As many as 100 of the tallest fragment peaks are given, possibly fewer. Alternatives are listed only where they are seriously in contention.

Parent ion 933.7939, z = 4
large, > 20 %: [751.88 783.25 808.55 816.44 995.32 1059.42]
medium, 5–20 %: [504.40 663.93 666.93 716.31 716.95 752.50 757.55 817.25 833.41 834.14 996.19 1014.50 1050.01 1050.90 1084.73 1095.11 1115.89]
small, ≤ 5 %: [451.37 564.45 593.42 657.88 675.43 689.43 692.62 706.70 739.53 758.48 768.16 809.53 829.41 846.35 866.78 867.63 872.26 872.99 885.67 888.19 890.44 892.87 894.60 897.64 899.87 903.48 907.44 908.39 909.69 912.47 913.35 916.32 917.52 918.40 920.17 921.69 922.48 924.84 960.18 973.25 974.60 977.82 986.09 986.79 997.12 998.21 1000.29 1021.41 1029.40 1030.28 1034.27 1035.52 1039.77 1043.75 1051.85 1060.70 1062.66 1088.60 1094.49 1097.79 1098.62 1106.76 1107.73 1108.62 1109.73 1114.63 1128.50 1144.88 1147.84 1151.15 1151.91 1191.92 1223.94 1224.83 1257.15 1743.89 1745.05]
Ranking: {"(tmtpro)-AQPGVSETEEVALQPLLTPK(tmtpro)DEVQLK(tmtpro)": "99%"}
Share of listed intensity explained: 53%; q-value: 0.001; Neutral mass: 3731.146 Da; Residues whose order the peaks leave open: A1-Q2, P3-V5, S6-E10, P15-L17, P19-K20, D21-Q24
Peak labels:
y12²⁺: 995.32
b12²⁺: 751.88
y8²⁺: 783.25
b13²⁺: 808.55
y13²⁺: 1059.42
a6: 816.44
b11²⁺: 716.31
y9²⁺: 833.41
y14²⁺: 1115.89
b10²⁺: 666.93
b18²⁺: 1084.73
b2: 504.40
b5: 757.55
b17²⁺: 1034.27
b14: 1743.89
y6: 1035.52
b14 isotope: 1745.05
y1: 451.37
y2: 564.45
b5 isotope: 758.48
b5-H2O: 739.53

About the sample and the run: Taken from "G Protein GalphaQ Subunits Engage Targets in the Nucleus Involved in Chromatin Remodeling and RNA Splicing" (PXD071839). Sampled organism(s): Homo sapiens. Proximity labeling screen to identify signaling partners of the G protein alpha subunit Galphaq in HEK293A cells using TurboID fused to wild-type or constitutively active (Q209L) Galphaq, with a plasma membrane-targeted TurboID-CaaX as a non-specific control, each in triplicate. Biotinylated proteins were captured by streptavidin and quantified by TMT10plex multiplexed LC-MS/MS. Sample conditions: strain: HEK293A; material: cells; extract: streptavidin pulldown of biotinylated proteins; multiplexed conditions: Galphaq(Q209L)-TurboID, Galphaq(wild type)-TurboID, TurboID-CaaX control. Enzyme used for proteolysis: trypsin. MS instrument: Orbitrap Fusion | fragmentation: CID. Fragment m/z values are accurate only to about 0.5.